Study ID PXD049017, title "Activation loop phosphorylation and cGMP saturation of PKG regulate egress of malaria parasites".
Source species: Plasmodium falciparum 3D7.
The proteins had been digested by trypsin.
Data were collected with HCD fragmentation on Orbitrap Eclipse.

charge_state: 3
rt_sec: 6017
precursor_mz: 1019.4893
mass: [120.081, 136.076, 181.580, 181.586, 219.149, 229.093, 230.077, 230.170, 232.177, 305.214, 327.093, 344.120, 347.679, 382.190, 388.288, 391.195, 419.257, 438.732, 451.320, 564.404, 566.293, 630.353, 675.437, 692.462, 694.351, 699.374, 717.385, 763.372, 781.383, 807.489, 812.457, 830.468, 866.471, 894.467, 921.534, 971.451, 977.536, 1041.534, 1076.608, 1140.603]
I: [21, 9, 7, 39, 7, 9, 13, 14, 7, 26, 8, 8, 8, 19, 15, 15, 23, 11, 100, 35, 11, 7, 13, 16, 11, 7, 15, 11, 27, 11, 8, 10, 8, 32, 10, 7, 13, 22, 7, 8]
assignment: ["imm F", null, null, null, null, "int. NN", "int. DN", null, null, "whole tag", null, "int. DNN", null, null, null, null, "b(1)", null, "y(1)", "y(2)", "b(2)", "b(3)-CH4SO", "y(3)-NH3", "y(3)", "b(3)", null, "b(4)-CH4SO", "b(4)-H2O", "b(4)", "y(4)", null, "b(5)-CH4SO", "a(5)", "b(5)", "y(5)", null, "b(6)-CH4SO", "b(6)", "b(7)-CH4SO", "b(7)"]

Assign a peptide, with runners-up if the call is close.
(+304.21)-NM(+15.99)QSIFVDNNLES(+79.97)ENNDQLK(+304.21)
Confidence: 0.99
Close rivals: nothing close

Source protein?
Transcriptional coactivator ADA2 (PF3D7_1014600, Q8IJP9), residues 2141 to 2160.

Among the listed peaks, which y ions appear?
y1, y2, y3, y4 and y5.

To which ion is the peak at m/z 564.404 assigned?
The peak at m/z 564.404 comes from y(2), that is, the last 2 residues (LK), charge 1+.